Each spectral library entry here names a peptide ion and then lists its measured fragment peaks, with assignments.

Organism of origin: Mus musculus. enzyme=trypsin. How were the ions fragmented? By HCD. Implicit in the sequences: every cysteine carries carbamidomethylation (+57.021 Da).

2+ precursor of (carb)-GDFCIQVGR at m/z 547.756
101.035 14 b1+
115.087 6
120.081 100 immonium F
133.043 11 immonium C(cam)
133.086 49
136.076 8
165.102 9
171.113 5
173.056 5
175.119 13 y1+
177.112 13
181.097 5
199.108 10
215.114 6 y2-NH3+
216.062 14 b2+
232.140 32 y2+
235.108 11
242.150 5 IQ internal
246.126 8 CI-CO internal
274.121 7 CI internal
308.106 6 FC internal
331.209 22 y3+
332.124 5
335.135 15 a3+
344.161 3
363.130 17 b3+
389.145 4
402.181 6 CIQ internal
414.141 5
432.151 19
441.257 6 y4-H2O+
442.238 9 y4-NH3+
451.183 3
459.267 54 y4+
523.161 3 b4+
572.351 68 y5+
715.357 5 y6-NH3+
732.382 72 y6+
879.449 14 y7+
994.482 4 y8+
Reliability: 0.90

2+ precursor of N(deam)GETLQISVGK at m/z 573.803
101.071 12 immonium Q
102.055 45 immonium E
110.072 23
120.081 19
127.051 16
129.102 44 y1-H2O+
130.086 17 y1-NH3+
136.076 21
145.061 30 a2+
147.113 30 y1+
173.056 47 b2+
175.119 16
186.124 18 y2-H2O+
187.072 14 GE internal
187.145 18 TL-CO internal
197.129 10 TL-H2O internal
201.124 12 IS internal
204.134 100 y2+
213.087 17
215.140 11 TL internal
216.098 16
242.150 25 LQ internal
256.093 14
260.197 15
274.103 20 a3+
284.088 10 b3-H2O+
302.099 41 b3+
303.203 38 y3+
343.198 16 TLQ internal
367.125 12
385.135 42 b4-H2O+
390.235 99 y4+
403.146 21 b4+
498.221 17 b5-H2O+
503.319 71 y5+
613.367 17 y6-H2O+
614.352 43 y6-NH3+
631.378 65 y6+
744.461 54 y7+
845.509 62 y8+
Reliability: 0.99

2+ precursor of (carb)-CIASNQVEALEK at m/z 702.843
110.072 5
120.081 5
129.102 11 y1-H2O+
130.065 5
130.086 3 y1-NH3+
133.043 28 immonium C(cam)
136.076 9
147.113 13 y1+
157.134 3 IA-CO internal
159.023 9
159.092 7
175.119 6
176.049 41 a1+
185.129 5 IA internal
204.044 100 b1+
226.119 16
226.144 6
246.127 18
258.145 7 y2-H2O+
272.107 6
274.122 7
276.156 12 y2+
288.203 6
300.102 3
305.684 4
317.128 46 b2+
330.142 5 SNQ internal
388.166 12 b3+
389.240 10 y3+
460.278 16 y4+
589.320 17 y5+
629.290 5
688.391 10 y6+
742.377 3
816.448 5 y7+
930.484 9 y8+
1017.523 35 y9+
1071.541 5 y10-NH3+
1088.560 37 y10+
1201.647 13 y11+
Reliability: 0.90